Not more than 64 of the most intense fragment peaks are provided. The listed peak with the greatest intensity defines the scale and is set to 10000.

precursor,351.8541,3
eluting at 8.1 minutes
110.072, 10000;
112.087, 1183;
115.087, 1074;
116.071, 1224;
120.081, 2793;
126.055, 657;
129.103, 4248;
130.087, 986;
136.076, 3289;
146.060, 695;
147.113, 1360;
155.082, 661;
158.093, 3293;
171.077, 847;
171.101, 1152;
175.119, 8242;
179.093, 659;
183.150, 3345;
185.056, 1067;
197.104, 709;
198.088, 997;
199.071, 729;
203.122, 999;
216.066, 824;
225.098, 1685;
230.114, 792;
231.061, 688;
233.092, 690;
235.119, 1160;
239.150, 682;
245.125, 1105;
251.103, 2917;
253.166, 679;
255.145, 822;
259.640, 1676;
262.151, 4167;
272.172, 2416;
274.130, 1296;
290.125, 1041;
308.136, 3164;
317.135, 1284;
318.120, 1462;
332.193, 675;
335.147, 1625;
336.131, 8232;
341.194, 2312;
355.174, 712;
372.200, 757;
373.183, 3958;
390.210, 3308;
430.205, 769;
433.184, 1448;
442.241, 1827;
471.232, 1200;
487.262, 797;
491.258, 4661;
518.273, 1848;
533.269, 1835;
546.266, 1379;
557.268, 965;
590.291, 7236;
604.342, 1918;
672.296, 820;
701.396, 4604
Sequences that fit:
1) QSHPLTQSR: 0.99
Modified residues: none
Chemical formula: C43H72N16O15
Cleavages seen: 6 of 8
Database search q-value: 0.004
Protein match: Tensin-1 (Tns1, E9Q0S6)
Position in protein: 921-929
Ions assigned:
110.072, 10000 [immonium H];
112.087, 1183 [immonium R-NH3];
115.087, 1074 [unassigned];
116.071, 1224 [unassigned];
120.081, 2793 [unassigned];
126.055, 657 [unassigned];
129.103, 4248 [unassigned];
130.087, 986 [unassigned];
136.076, 3289 [unassigned];
146.060, 695 [unassigned];
147.113, 1360 [unassigned];
155.082, 661 [unassigned];
158.093, 3293 [y1-NH3];
171.077, 847 [unassigned];
171.101, 1152 [unassigned];
175.119, 8242 [y1];
179.093, 659 [unassigned];
183.150, 3345 [unassigned];
185.056, 1067 [unassigned];
197.104, 709 [internal SH-CO];
198.088, 997 [b2-H2O];
199.071, 729 [b2-NH3];
203.122, 999 [unassigned];
216.066, 824 [unassigned];
225.098, 1685 [internal SH];
230.114, 792 [internal TQ];
231.061, 688 [unassigned];
233.092, 690 [unassigned];
235.119, 1160 [internal HP];
239.150, 682 [unassigned];
245.125, 1105 [y2-NH3];
251.103, 2917 [unassigned];
253.166, 679 [unassigned];
255.145, 822 [unassigned];
259.640, 1676 [unassigned];
262.151, 4167 [y2];
272.172, 2416 [unassigned];
274.130, 1296 [unassigned];
290.125, 1041 [unassigned];
308.136, 3164 [unassigned];
317.135, 1284 [unassigned];
318.120, 1462 [unassigned];
332.193, 675 [unassigned];
335.147, 1625 [b3-H2O];
336.131, 8232 [b3-NH3];
341.194, 2312 [unassigned];
355.174, 712 [unassigned];
372.200, 757 [y3-H2O];
373.183, 3958 [y3-NH3];
390.210, 3308 [y3];
430.205, 769 [unassigned];
433.184, 1448 [b4-NH3];
442.241, 1827 [unassigned];
471.232, 1200 [unassigned];
487.262, 797 [unassigned];
491.258, 4661 [y4];
518.273, 1848 [unassigned];
533.269, 1835 [unassigned];
546.266, 1379 [b5-NH3];
557.268, 965 [unassigned];
590.291, 7236 [unassigned];
604.342, 1918 [y5];
672.296, 820 [unassigned];
701.396, 4604 [y6]

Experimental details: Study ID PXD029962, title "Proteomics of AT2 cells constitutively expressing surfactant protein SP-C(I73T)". The sample under study is from Mus musculus. The sample: strain: C57BL/6J; material: isolated lung alveolar type 2 cells; genotype: Sftpc I73T knock-in with Emc3 deletion in AT2 cells (I73T/CreERT;Emc3 flox/flox). enzyme=trypsin. Fragmentation: HCD; instrument: Q Exactive HF.